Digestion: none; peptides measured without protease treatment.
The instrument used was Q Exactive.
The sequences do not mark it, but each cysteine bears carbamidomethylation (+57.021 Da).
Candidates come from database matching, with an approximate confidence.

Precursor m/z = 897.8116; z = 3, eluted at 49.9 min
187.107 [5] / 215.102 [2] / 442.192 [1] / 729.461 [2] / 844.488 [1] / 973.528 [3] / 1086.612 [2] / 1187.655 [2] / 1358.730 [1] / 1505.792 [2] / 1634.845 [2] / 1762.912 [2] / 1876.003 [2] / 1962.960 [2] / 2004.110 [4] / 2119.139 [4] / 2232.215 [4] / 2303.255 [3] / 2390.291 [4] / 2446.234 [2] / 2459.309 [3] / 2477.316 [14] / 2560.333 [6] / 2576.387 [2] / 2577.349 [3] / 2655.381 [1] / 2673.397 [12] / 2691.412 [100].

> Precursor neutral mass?
Using (m/z − 1.00728) × 3, the mass is 2690.413 Da.

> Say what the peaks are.
729.461 [y_6+], 844.488 [y_7+ +D], 973.528 [y_8+ +E], 1086.612 [y_9+ +L], 1187.655 [y_10+ +T], 1358.730 [y_12+ +GN], 1505.792 [y_13+ +F], 1634.845 [y_14+ +E], 1876.003 [y_16+ +LK], 2004.110 [y_17+ +K], 2119.139 [y_18+ +D], 2232.215 [y_19+ +L], 2303.255 [y_20+ +A], 2390.291 [y_21+ +S], 2477.316 [y_22+ +S], 2576.387 [y_23+ +V], 215.102 [b_2+ +DV], 1962.960 [b_18+], 2560.333 [b_23+], 2459.309 [y_22-H2O+], 442.192 [b_5-H2O+], 187.107 [a_2+], 2691.412 [precursor+]

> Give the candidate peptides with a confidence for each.
DVSSALDKLKEFGNTLEDKARELI (prob. 0.99)